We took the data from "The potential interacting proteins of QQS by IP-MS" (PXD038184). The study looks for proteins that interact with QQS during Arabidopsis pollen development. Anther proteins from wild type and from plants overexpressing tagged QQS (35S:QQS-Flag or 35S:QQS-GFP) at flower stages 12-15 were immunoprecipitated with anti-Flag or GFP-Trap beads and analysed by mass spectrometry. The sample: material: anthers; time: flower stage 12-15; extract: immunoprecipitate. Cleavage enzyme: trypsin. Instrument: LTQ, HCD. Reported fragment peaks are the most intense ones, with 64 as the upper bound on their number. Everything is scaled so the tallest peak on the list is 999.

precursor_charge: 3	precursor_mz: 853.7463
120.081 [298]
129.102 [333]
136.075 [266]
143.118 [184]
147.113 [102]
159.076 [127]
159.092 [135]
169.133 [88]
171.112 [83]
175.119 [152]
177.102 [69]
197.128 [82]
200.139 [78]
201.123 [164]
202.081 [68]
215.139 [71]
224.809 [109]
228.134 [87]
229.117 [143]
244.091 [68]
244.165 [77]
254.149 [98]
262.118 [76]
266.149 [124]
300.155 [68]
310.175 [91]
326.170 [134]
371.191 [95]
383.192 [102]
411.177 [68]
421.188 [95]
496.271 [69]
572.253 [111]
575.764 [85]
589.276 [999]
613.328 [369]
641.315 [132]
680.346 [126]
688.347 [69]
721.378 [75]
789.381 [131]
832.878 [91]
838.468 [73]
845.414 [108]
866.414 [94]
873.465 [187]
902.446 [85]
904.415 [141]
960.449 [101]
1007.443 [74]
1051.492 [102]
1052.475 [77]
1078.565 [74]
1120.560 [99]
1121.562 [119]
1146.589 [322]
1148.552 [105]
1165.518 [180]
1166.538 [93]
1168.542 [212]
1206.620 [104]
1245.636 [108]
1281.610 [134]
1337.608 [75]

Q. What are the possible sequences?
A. SWHLGVE[+57.0215]TSNIINFDTVPANC[+57.0215]K
Match confidence: fairly high, 90%

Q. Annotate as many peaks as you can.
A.
m/z 147.113: y1+
m/z 421.188: y3+
m/z 589.276: y5+
m/z 688.347: y6+
m/z 789.381: y7+
m/z 904.415: y8+
m/z 1051.492: y9+
m/z 1165.518: y10+
m/z 411.177: b3+
m/z 680.346: b6+
m/z 866.414: b7+
m/z 1168.542: b10+
m/z 1281.610: b11+
m/z 641.315: b11++
m/z 129.102: y1-H2O+
m/z 572.253: y5-NH3+
m/z 575.764: b10-H2O++
m/z 120.081: imm. F
m/z 159.092: imm. W

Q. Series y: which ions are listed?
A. y1, y3, y5, y6, y7, y8, y9 and y10.

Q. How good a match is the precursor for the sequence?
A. A theoretical m/z of 853.7481 puts the error at -2.1 ppm.

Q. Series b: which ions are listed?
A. b3, b6, b7, b10 and b11.

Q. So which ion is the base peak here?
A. The peak at m/z 589.276 is y5+: the last 5 residues (PANCK), charge 1+.